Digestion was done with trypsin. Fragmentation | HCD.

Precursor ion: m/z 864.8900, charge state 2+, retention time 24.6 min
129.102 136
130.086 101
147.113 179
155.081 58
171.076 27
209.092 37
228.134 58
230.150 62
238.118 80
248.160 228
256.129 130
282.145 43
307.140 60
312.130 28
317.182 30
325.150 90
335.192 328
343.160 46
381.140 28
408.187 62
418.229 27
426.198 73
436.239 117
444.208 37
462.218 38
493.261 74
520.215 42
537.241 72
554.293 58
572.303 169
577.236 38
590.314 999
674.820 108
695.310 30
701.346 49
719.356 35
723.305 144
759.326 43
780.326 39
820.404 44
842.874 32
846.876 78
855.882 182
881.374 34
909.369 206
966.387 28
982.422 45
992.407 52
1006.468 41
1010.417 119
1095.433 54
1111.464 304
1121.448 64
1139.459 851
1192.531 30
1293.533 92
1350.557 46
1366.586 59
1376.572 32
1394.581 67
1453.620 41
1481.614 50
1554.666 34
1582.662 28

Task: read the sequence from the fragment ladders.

Neutral precursor mass: 1727.765 Da, from m/z 864.8900 at charge 2+.

We read the y series from the C-terminus, starting from water plus a proton (19.018):
y1 147.113: +128.095 = K
y2 248.160: +101.047 = T
y3 335.192: +87.032 = S
y4 436.239: +101.047 = T
y5 493.261: +57.022 = G
y6 590.314: +97.053 = P
y7 719.356: +129.042 = E
y8 820.404: +101.048 = T
y? 1006.468: +186.064 = possibly W, or A + D, or E + G
y? 1192.531: +186.063 = possibly W, or A + D, or E + G
Remaining mass between the last y ion and MH+: 536.24 = an open gap

b ladder, read from the N-terminal end, beginning with a proton (1.007):
b2 209.092: +208.085 = possibly A + H
b4 381.140: +172.048 = possibly D + G
b5 537.241: +156.101 = R
b? 723.305: +186.064 = possibly W, or A + D, or E + G
b? 780.326: +57.021 = G
b? 909.369: +129.043 = E
b? 1010.417: +101.048 = T
b? 1139.459: +129.042 = E
b? 1293.533: +154.074 = possibly G + P
b? 1394.581: +101.048 = T
b? 1481.614: +87.033 = S
b? 1582.662: +101.048 = T
Step from the last b ion to MH+ less water: 128.10 = K

Partial sequence: {208.085}{172.048}R{186.064}GETEPGTSTK.

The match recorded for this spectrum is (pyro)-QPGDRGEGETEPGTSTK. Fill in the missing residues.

The gap of 208.085 is (pyro)-QP, calculated 208.085.
The gap of 172.048 is GD, calculated 172.048.
The gap of 186.064 is GE, calculated 186.064.
Whole peptide: calculated 1727.760 Da, measured 1727.765.

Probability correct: 99%
Identified fragments:
129.102 → y1-H2O
130.086 → y1-NH3
147.113 → y1
155.081 → internal-PG
209.092 → b2
230.150 → y2-H2O
238.118 → a3
248.160 → y2
256.129 → internal-PGT
317.182 → y3-H2O
335.192 → y3
343.160 → internal-PGTS
381.140 → b4
418.229 → y4-H2O
436.239 → y4
444.208 → internal-PGTST
493.261 → y5
520.215 → b5-NH3
537.241 → b5
572.303 → y6-H2O
577.236 → b6-NH3
590.314 → y6
674.820 → y13 2+
695.310 → a7
701.346 → y7-H2O
719.356 → y7
723.305 → b7
780.326 → b8
820.404 → y8
855.882 → parent-H2O 2+
881.374 → a9
909.369 → b9
982.422 → a10
992.407 → b10-H2O
1006.468 → y10
1010.417 → b10
1111.464 → a11
1121.448 → b11-H2O
1139.459 → b11
1192.531 → y12
1293.533 → b13
1366.586 → a14
1376.572 → b14-H2O
1394.581 → b14
1453.620 → a15
1481.614 → b15
1554.666 → a16
1582.662 → b16